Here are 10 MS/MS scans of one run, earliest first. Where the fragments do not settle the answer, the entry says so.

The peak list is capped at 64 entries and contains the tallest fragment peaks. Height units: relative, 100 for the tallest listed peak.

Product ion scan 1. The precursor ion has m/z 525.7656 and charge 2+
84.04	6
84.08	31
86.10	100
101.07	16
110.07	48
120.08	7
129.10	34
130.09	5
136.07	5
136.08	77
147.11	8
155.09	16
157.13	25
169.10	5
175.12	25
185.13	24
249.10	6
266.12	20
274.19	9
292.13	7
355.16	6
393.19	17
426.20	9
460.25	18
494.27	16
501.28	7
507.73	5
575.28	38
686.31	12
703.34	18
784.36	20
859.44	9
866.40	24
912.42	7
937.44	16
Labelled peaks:
y1 +R: 175.12
y2 +V: 274.19
y4 +GE: 460.25
y5 +N[Deamidated]: 575.28
y6 +Q: 703.34
y7 +Y: 866.40
y8 +A: 937.44
b2 +IA: 185.13
y6-NH3: 686.31
a2: 157.13
int. YQ: 292.13
imm. E-H2O: 84.04
imm. L/I: 86.10
imm. Q: 101.07
imm. Y: 136.08
Peptide matches:
1. IAYQN[Deamidated]GEVR [99%]
Calculated mass: 1049.5142 Da

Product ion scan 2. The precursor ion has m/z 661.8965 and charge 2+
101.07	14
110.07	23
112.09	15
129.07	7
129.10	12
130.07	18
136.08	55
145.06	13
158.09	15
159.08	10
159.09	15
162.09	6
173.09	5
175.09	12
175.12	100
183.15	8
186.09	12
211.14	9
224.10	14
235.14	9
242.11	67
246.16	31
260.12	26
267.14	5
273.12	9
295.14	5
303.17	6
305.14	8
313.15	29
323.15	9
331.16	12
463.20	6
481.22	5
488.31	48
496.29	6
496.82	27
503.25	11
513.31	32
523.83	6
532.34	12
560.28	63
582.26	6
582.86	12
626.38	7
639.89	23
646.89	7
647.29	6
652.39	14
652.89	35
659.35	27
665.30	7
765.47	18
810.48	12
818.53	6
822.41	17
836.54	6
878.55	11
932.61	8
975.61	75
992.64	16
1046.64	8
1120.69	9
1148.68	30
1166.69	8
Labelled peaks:
y1 +R: 175.12
y4 +PIQ: 513.31
y8: 992.64
y8^2: 496.82
y9^2 +A: 532.34
y10^2 +T: 582.86
y11^2 +S: 626.38
b2 +AS: 159.08
b3 +T: 260.12
b4 +A: 331.16
b8: 810.48
b11 +PIQ: 1148.68
y1-NH3: 158.09
y4-NH3: 496.29
y5-NH3: 652.39
y6-NH3: 765.47
y7-NH3: 878.55
y8-NH3: 975.61
y8-NH3^2: 488.31
y9-NH3: 1046.64
y9-NH3^2: 523.83
b3-H2O: 242.11
b4-H2O: 313.15
a11: 1120.69
parent-H2O^2: 652.89
int. TA: 173.09
int. PL-CO: 183.15
int. PL: 211.14
imm. Q: 101.07
imm. R-NH3: 112.09
Peptide matches:
1. ASTAPLIRPIQR [99%]
Calculated mass: 1321.7830 Da

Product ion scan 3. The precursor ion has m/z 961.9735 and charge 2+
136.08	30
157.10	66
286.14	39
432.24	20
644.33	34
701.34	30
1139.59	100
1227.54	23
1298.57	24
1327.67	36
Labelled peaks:
y4: 432.24
y6 +PN[Deamidated]: 644.33
y7 +G: 701.34
y11: 1139.59
y13 +ST: 1327.67
b2 +GV: 157.10
b3 +E: 286.14
imm. Y: 136.08
Peptide matches:
1. GVEYFSTPVELGPN[Deamidated]GVEK [90%]
Calculated mass: 1921.9309 Da

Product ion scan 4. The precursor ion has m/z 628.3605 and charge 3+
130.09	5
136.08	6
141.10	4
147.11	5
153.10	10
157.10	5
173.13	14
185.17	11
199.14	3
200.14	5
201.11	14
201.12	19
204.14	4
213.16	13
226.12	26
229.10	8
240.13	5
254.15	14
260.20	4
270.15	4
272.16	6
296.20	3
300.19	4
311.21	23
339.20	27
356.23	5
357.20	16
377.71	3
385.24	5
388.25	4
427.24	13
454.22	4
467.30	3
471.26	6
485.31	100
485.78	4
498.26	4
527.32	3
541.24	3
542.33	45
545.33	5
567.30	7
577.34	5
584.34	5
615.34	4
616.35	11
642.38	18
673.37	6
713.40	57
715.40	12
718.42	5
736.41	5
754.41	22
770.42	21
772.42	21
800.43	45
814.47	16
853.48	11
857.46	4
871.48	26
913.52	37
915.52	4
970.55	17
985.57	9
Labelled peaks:
y1 +K: 147.11
y2 +I: 260.20
y4 +GA: 388.25
y5 +P: 485.31
y6 +M: 616.35
y7 +P: 713.40
y7^2: 357.20
y8 +S: 800.43
y9 +L: 913.52
b3 +[Carbamidomethyl]-AKV: 356.23
b4 +D: 471.26
b5 +L: 584.34
b7 +ST: 772.42
b8 +V: 871.48
b9 +V: 970.55
b9^2: 485.78
b10^2 +L: 542.33
y1-NH3: 130.09
b2-NH3: 240.13
b3-NH3: 339.20
b7-H2O: 754.41
b7-H2O^2: 377.71
b8-H2O: 853.48
b8-H2O^2: 427.24
int. LS-CO: 173.13
int. VL-CO: 185.17
int. VV: 199.14
int. PM-CO: 201.11
int. LS: 201.12
int. VL: 213.16
int. PGA: 226.12
int. PM: 229.10
int. TVV: 300.19
int. PMPGA: 454.22
Peptide matches:
1. [Carbamidomethyl]-AKVDLSTVVLSPMPGAIK [50%]
2. AK[Carbamidomethyl]VDLSTVVLSPMPGAIK [15%]
The peaks do not settle the modification site.

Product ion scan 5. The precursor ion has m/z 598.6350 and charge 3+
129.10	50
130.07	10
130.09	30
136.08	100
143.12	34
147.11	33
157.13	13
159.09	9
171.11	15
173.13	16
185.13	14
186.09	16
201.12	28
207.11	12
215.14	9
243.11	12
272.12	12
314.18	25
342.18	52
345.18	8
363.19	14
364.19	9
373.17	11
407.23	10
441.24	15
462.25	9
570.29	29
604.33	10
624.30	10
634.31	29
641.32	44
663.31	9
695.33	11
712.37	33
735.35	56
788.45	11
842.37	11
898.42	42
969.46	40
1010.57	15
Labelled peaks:
y1 +K: 147.11
y3 +TD: 363.19
y4 +V: 462.25
y6 +GD: 634.31
y7 +T: 735.35
y8 +Y: 898.42
y9 +A: 969.46
b2 +[Carbamidomethyl]-AG: 186.09
b3 +G: 243.11
b4 +V: 342.18
b5 +V: 441.24
b6 +E: 570.29
b7 +A: 641.32
b8 +A: 712.37
y1-H2O: 129.10
y1-NH3: 130.09
y3-H2O: 345.18
a4: 314.18
int. AI-CO: 157.13
int. VT-CO: 173.13
int. AI: 185.13
int. VT: 201.12
int. EAA: 272.12
int. TGDV: 373.17
imm. Y: 136.08
Peptide matches:
1. [Carbamidomethyl]-AGGVVEAAIAYTGDVTDK [70%]

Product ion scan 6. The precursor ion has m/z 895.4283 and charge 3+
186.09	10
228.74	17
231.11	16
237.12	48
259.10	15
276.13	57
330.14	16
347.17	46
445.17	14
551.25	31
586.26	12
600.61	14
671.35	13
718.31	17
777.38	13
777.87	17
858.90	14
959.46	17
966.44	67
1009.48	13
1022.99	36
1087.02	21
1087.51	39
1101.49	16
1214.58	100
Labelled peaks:
y2 +AF: 237.12
b3 +SGN: 259.10
b4 +A: 330.14
b5 +D: 445.17
b10: 1101.49
b10^2: 551.25
b11 +I: 1214.58
b15^2: 777.38
b16^2 +Y: 858.90
b18^2 +TN: 966.44
b19^2 +L: 1022.99
b20^2 +Q: 1087.02
y3-H2O: 347.17
a3: 231.11
int. NA: 186.09
int. QF: 276.13
b15^2 M+1: 777.87
b20^2 M+1: 1087.51
Peptide matches:
1. SGNADVYKHEIPGGQYTNLQFQAF [90%]
Calculated mass: 2683.2667 Da

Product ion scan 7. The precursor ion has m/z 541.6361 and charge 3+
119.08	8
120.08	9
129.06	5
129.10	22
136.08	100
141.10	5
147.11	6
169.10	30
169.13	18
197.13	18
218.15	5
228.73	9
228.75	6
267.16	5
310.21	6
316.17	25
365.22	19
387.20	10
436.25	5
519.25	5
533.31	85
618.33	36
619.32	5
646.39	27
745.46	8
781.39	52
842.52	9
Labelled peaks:
y1 +K: 147.11
y2 +A: 218.15
y3 +F: 365.22
y4 +A: 436.25
y5 +P: 533.31
y5^2: 267.16
y6 +L: 646.39
y7 +V: 745.46
y8 +P: 842.52
b2 +AG: 129.06
b5 +DKF: 519.25
b6 +V: 618.33
b7 +Y: 781.39
y1-H2O: 129.10
int. PA-CO: 141.10
int. PA: 169.10
int. PV-CO: 169.13
int. PV: 197.13
int. PVL: 310.21
int. PAF: 316.17
int. PAFA: 387.20
imm. F: 120.08
imm. Y: 136.08
Peptide matches:
1. AGDKFVYPVLPAFAK [99%]
Calculated mass: 1621.8868 Da

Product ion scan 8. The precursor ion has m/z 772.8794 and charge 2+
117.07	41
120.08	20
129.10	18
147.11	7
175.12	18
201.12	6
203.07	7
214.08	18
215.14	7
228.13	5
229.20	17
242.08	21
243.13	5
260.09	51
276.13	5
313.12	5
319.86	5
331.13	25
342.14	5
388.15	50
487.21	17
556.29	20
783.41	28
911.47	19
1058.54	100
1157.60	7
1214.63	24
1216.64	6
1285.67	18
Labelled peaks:
y1 +R: 175.12
y4 +SFF: 556.29
y6 +NL: 783.41
y7 +Q: 911.47
y8 +F: 1058.54
y9 +V: 1157.60
y10 +G: 1214.63
y11 +A: 1285.67
b2 +[Carbamidomethyl]-SD: 260.09
b3 +A: 331.13
b4 +G: 388.15
b5 +V: 487.21
b2-H2O: 242.08
b3-H2O: 313.12
a1: 117.07
int. LS: 201.12
int. NL: 228.13
int. FQ: 276.13
imm. F: 120.08
Peptide matches:
1. [Carbamidomethyl]-SDAGVFQNLSFFR [70%]

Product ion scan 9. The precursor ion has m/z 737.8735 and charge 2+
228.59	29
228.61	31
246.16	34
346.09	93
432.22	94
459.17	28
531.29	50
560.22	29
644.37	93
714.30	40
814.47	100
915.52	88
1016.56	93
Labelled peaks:
y2 +AR: 246.16
y4 +GE: 432.22
y5 +V: 531.29
y6 +L: 644.37
y8 +AV: 814.47
y9 +T: 915.52
y10 +T: 1016.56
b3 +C[Pyro-carbamidomethyl]MA: 346.09
b4 +L: 459.17
b5 +T: 560.22
b7-H2O: 714.30
Peptide matches:
1. C[Pyro-carbamidomethyl]MALTTAVLVGEAR [70%]

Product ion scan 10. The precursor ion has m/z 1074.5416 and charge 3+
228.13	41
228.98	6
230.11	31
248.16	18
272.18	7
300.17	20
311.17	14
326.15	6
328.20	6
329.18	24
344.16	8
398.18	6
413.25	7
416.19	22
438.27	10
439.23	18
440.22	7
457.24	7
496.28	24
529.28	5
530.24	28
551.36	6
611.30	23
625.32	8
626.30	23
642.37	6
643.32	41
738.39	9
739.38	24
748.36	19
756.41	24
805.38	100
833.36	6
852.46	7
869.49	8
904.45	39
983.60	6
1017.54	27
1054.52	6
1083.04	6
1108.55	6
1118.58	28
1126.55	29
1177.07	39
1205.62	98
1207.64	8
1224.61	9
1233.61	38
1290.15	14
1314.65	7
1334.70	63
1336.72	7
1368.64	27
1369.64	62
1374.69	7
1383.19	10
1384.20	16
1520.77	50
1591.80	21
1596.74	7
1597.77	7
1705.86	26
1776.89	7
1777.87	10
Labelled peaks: -
Peptide matches: unknown

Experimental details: organism=Caenorhabditis elegans. Recorded for this sample: material: whole animals, neuronal proteins labelled by TurboID; genotype: pkc-1(nj3) loss of function; pan-neuronal TurboID; time: young adult; extract: streptavidin-enriched proteins, total peptides. The protease used was trypsin. Run on Q Exactive HF, fragmented with HCD.